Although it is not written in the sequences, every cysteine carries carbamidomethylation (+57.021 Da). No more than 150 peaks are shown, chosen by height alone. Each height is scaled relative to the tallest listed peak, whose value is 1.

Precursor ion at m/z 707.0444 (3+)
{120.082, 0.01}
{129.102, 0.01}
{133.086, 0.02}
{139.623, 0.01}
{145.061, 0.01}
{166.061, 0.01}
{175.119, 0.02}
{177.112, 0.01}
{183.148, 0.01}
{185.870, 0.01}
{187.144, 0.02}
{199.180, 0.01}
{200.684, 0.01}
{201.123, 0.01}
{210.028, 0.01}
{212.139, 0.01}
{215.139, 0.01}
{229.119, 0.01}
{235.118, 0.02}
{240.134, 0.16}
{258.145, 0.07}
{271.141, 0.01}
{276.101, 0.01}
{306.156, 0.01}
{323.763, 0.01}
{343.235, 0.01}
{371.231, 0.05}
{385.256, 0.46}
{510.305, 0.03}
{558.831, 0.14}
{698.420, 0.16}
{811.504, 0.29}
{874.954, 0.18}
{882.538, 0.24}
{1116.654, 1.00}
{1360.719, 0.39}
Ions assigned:
| m/z | ion |
|---|---|
| 145.061 | b1 |
| 175.119 | y1 |
| 201.123 | int IS |
| 229.119 | int ID |
| 235.118 | int PH |
| 240.134 | b2-H2O |
| 258.145 | b2 |
| 276.101 | int SGM |
| 306.156 | int PHA |
| 343.235 | a3 |
| 371.231 | b3 |
| 385.256 | y3 |
| 510.305 | y9++ |
| 558.831 | y10++ |
| 698.420 | y6 |
| 811.504 | y7 |
| 874.954 | y16++ |
| 882.538 | y8 |
| 1116.654 | y10 |
| 1360.719 | y12 |
First choice: [Carbamyl]-TLISGMIDEPHAIVVDPLR (confidence 90%)
Mods: carbamylation on the N-terminus
Elemental formula: C93H155N25O29S
Monoisotopic mass: 2118.1143 Da
Bond coverage: 11 of 18
Neutral mass: 2118.111 Da
Order taken from the database: S4-I7, D8-E9, V14-D16, P17-L18

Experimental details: The sample derives from Homo sapiens. Recorded for this sample: clinical group: ovarian cancer metastasis; extract: ECM enrichment, urea solubilization, trypsin digest. Proteolysis: trypsin. Data acquired on Q Exactive.